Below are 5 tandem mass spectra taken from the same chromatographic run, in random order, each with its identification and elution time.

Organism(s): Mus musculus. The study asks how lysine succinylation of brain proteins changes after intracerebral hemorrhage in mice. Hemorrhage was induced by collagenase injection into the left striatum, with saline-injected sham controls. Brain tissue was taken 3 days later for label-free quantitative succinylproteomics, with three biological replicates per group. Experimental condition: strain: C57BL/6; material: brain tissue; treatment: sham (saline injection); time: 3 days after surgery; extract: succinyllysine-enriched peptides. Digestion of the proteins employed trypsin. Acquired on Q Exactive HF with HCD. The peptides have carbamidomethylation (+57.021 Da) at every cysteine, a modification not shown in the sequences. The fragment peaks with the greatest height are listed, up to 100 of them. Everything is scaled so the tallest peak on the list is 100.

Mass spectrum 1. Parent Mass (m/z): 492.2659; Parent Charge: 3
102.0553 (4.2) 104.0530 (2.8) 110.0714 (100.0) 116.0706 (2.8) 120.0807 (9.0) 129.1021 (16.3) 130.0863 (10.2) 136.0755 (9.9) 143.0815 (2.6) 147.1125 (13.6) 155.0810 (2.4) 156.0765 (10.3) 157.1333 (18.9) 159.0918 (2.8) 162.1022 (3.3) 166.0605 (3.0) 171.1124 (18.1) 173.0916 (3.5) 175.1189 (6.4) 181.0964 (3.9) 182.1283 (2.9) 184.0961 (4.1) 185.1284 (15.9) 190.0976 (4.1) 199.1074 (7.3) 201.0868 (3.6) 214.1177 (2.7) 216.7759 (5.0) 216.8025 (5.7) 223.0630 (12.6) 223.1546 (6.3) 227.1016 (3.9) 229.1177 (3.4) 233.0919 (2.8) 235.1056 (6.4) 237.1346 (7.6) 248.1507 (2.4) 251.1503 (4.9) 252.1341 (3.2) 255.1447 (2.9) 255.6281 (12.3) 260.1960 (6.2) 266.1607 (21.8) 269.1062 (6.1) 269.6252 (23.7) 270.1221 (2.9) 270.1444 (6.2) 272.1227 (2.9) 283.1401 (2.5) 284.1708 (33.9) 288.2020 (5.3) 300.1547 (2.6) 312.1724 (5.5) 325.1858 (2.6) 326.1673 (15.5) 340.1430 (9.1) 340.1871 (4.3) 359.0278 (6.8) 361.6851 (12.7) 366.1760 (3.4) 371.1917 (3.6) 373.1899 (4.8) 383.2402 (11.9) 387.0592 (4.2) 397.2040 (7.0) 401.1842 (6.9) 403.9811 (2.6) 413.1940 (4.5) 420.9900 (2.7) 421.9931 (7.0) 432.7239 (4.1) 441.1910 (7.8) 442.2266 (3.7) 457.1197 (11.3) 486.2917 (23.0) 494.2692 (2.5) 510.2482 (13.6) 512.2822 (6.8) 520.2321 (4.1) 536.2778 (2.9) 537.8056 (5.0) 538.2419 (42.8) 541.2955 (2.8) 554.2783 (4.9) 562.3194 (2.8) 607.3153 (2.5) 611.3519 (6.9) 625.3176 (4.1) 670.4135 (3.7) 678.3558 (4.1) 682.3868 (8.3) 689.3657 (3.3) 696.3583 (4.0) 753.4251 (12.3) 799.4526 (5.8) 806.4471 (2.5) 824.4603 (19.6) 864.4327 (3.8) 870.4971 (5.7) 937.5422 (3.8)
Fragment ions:
mz,ion
102.0553,imm(E)
104.0530,imm(M)
110.0714,imm(H)
129.1021,y1-H2O
130.0863,y1-NH3
143.0815,AA internal
147.1125,y1
155.0810,TA-H2O internal
157.1333,IA-CO internal
171.1124,a2
173.0916,TA internal
181.0964,b2-H2O
185.1284,IA internal
199.1074,b2
214.1177,AAA internal
223.1546,HI-CO internal
229.1177,VE internal
237.1346,VH internal
251.1503,HI internal
252.1341,b3-H2O
266.1607,y2-H2O
269.1062,MH internal
269.6252,b5²⁺
270.1444,b3
284.1708,y2
300.1547,AVE internal
326.1673,b6²⁺
340.1430,AMH internal
361.6851,b7²⁺
366.1760,EVH internal
371.1917,AAVE internal
373.1899,a4
383.2402,y3
397.2040,b8²⁺
401.1842,b4
432.7239,b9²⁺
441.1910,TAMH internal
494.2692,y4-H2O
510.2482,a5
512.2822,y4
520.2321,b5-H2O
537.8056,y10²⁺
538.2419,b5
611.3519,y5
682.3868,y6
689.3657,y13²⁺
753.4251,y7
806.4471,y8-H2O
824.4603,y8
864.4327,b9
937.5422,y9
Possible peptides: {"PTAMHIAAAVEVHK": 0.99}
Recorded at 23.2 min

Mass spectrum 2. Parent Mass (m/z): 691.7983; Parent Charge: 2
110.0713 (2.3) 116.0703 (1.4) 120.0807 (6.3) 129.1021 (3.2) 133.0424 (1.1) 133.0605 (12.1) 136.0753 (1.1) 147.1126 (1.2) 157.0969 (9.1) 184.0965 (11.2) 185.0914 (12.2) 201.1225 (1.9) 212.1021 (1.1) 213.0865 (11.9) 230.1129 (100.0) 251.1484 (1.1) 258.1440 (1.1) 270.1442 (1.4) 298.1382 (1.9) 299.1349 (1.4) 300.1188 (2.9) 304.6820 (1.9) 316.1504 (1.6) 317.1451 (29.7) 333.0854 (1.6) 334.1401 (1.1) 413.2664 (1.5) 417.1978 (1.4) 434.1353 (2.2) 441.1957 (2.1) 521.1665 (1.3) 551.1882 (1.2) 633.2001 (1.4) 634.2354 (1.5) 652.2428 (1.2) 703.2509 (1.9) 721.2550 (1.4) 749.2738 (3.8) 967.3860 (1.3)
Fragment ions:
mz,ion
120.0807,imm(F)
133.0424,imm(C(cam))
133.0605,y1
157.0969,SP-CO internal
185.0914,SP internal
201.1225,a1
212.1021,y2-H2O
213.0865,y2-NH3
230.1129,y2
258.1440,AVS internal
298.1382,b2-H2O
299.1349,y3-H2O
300.1188,y3-NH3
316.1504,b2
317.1451,y3
333.0854,GCD internal
334.1401,DFA internal
417.1978,b3
434.1353,TGCD internal
749.2738,b6
967.3860,b8
Possible peptides: {"K(+100.02)STGCDFAVSPN": 0.90}
Recorded at 18.9 min

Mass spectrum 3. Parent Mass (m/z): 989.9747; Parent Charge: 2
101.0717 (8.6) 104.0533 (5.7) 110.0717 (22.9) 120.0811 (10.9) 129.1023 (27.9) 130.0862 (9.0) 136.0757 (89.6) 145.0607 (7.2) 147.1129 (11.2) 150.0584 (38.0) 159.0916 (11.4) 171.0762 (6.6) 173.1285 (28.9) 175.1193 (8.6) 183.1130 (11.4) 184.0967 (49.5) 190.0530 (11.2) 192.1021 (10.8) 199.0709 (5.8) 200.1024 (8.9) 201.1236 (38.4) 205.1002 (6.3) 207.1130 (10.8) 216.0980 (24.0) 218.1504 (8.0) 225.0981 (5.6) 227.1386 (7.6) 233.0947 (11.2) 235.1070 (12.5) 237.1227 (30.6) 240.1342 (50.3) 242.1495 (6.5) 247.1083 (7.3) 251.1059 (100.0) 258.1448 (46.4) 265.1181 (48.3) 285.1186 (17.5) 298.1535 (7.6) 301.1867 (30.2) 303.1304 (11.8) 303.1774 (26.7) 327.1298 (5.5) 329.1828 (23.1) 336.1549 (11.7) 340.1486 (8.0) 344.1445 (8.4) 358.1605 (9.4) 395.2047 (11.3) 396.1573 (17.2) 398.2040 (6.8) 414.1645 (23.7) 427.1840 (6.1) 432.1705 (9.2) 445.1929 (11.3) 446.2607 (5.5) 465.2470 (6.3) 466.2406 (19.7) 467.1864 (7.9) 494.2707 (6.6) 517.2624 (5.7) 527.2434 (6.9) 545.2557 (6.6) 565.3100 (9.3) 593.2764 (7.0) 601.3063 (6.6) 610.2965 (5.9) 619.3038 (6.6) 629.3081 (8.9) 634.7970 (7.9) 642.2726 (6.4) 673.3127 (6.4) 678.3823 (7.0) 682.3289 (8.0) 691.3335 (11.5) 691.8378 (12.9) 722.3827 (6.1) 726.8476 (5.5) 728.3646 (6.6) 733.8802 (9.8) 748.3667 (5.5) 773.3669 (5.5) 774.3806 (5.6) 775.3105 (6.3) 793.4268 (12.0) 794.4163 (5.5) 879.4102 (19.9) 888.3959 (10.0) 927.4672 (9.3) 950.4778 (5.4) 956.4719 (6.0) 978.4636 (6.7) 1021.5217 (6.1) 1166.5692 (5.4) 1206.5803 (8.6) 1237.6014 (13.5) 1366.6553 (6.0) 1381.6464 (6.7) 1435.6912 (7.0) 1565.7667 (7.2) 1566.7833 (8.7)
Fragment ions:
mz,ion
104.0533,imm(M)
110.0717,imm(H)
136.0757,imm(Y)
145.0607,SG internal
150.0584,y1
173.1285,a2
183.1130,b2-H2O
201.1236,b2
207.1130,AY-CO internal
216.0980,SGA internal
225.0981,HS internal
233.0947,y2-H2O
235.1070,AY internal
237.1227,YT-CO internal
240.1342,b3-H2O
242.1495,GLA internal
247.1083,YT-H2O internal
251.1059,y2
258.1448,b3
265.1181,YT internal
301.1867,a4
303.1304,SGAS internal
329.1828,b4
336.1549,AYT internal
340.1486,EK(+100.02)-H2O internal
344.1445,K(+100.02)D internal
358.1605,EK(+100.02) internal
395.2047,HSGL internal
396.1573,y3-H2O
398.2040,b5-H2O
414.1645,y3
427.1840,SEK(+100.02)-H2O internal
445.1929,SEK(+100.02) internal
465.2470,DIVH internal
517.2624,a6
527.2434,b6-H2O
545.2557,b6
610.2965,b11-H2O²⁺
619.3038,b11²⁺
682.3289,b13-H2O²⁺
691.3335,b13²⁺
691.8378,b13²⁺ isotope
773.3669,b7
774.3806,b15-H2O²⁺
879.4102,y8
888.3959,b8
978.4636,y9
1206.5803,y11
1237.6014,b11
1381.6464,b13
1565.7667,b15
1566.7833,b15 isotope
Possible peptides: {"ISGASEK(+100.02)DIVHSGLAYTM": 0.90}
Recorded at 34.2 min

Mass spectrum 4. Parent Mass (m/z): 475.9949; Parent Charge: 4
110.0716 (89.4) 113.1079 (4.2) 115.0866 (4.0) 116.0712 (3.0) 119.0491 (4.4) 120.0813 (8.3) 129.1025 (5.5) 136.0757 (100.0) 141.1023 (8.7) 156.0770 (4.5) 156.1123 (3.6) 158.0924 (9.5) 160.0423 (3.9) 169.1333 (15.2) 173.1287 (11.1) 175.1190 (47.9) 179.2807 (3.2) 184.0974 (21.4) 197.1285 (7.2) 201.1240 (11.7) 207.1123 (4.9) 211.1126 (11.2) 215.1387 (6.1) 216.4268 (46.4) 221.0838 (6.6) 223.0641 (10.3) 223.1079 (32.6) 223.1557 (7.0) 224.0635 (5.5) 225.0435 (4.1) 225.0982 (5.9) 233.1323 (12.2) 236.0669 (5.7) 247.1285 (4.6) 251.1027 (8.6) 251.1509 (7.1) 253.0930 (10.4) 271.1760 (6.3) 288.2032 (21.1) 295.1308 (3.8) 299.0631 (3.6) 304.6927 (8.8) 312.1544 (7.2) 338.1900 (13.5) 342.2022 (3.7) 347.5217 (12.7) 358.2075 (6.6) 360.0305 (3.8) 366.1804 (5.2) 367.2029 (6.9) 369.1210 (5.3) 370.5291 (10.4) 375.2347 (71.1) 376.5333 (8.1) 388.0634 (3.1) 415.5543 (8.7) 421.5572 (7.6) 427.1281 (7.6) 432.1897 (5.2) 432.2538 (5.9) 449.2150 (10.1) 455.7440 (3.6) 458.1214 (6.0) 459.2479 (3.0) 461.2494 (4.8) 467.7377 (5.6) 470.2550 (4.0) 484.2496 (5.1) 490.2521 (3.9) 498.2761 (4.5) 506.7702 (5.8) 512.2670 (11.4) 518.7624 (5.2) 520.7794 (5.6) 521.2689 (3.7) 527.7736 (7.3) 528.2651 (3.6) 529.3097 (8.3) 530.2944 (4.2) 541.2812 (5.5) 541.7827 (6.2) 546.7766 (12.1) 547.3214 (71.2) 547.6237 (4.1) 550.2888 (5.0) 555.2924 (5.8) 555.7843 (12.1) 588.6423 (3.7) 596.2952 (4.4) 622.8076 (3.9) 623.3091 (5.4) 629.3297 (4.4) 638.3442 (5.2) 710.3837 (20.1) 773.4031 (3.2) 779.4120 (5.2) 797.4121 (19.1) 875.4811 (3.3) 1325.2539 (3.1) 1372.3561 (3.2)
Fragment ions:
mz,ion
110.0716,imm(H)
136.0757,imm(Y)
158.0924,y1-NH3
173.1287,SI-CO internal
175.1190,y1
197.1285,b2-CH4SO
201.1240,SI internal
223.1079,SY-CO internal
223.1557,HL-CO internal
225.0982,HS internal
233.1323,a2
251.1027,SY internal
251.1509,HL internal
253.0930,DH internal
271.1760,y2-NH3
288.2032,y2
312.1544,b3-CH4SO
342.2022,LK(+100.02) internal
358.2075,y3-NH3
366.1804,LDH internal
375.2347,y3
449.2150,b4-CH4SO
467.7377,y8²⁺
484.2496,b7²⁺
529.3097,y5-H2O
530.2944,y5-NH3
547.3214,y5
547.6237,y13³⁺
596.2952,b9²⁺
629.3297,y10-H2O²⁺
638.3442,y10²⁺
710.3837,y6
779.4120,y7-H2O
797.4121,y7
Possible peptides: {"M(+15.99)LDHLK(+100.02)LHSYATSIR": 0.90}
Recorded at 20.2 min

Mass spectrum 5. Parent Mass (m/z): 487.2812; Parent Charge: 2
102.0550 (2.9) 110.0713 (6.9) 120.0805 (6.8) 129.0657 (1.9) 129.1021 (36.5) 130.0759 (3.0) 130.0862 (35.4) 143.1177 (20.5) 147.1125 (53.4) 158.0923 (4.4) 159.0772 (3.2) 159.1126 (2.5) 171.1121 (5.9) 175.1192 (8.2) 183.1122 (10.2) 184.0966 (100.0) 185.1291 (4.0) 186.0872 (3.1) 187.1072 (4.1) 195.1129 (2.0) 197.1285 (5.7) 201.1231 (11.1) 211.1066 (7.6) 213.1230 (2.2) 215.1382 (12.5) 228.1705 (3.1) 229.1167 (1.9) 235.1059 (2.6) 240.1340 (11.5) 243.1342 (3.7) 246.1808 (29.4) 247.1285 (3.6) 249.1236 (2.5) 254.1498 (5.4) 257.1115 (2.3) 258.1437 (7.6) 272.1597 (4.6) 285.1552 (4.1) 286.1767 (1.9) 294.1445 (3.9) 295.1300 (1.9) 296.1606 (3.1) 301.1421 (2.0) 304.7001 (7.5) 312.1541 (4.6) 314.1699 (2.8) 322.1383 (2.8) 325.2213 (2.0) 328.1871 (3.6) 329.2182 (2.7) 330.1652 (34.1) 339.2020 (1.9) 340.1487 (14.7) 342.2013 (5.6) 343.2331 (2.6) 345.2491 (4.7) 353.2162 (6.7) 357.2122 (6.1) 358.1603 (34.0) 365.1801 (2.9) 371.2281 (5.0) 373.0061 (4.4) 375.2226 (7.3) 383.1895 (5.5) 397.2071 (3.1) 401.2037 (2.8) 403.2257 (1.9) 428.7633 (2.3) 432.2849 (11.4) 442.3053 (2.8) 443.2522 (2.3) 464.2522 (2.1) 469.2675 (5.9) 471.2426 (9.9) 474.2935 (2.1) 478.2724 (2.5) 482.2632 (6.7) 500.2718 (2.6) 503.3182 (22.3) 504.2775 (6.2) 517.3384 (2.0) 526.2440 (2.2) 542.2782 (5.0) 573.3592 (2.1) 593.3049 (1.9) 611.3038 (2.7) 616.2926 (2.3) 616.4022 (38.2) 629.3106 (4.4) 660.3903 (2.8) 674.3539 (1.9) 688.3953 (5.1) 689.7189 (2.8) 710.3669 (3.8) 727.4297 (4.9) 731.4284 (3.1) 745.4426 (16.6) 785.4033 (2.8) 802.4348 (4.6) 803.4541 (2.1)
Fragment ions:
mz,ion
102.0550,imm(E)
129.1021,y1-H2O
130.0862,y1-NH3
147.1125,y1
159.0772,AS internal
159.1126,SV-CO internal
185.1291,IA internal
187.1072,SV internal
201.1231,a1
215.1382,EI-CO internal
228.1705,y2-H2O
240.1340,ASV-H2O internal
243.1342,EI internal
246.1808,y2
254.1498,IAS-H2O internal
258.1437,ASV internal
272.1597,IAS internal
286.1767,SVV internal
296.1606,EIA-H2O internal
314.1699,EIA internal
330.1652,a2
340.1487,b2-H2O
345.2491,y3
357.2122,ASVV internal
358.1603,b2
371.2281,IASV internal
401.2037,EIAS internal
432.2849,y4
443.2522,a3
471.2426,b3
478.2724,p-H2O²⁺
503.3182,y5
542.2782,b4
611.3038,b5-H2O
616.4022,y6
629.3106,b5
710.3669,b6-H2O
727.4297,y7-H2O
745.4426,y7
Possible peptides: {"K(+100.02)EIASVVK": 0.90}
Recorded at 14.0 min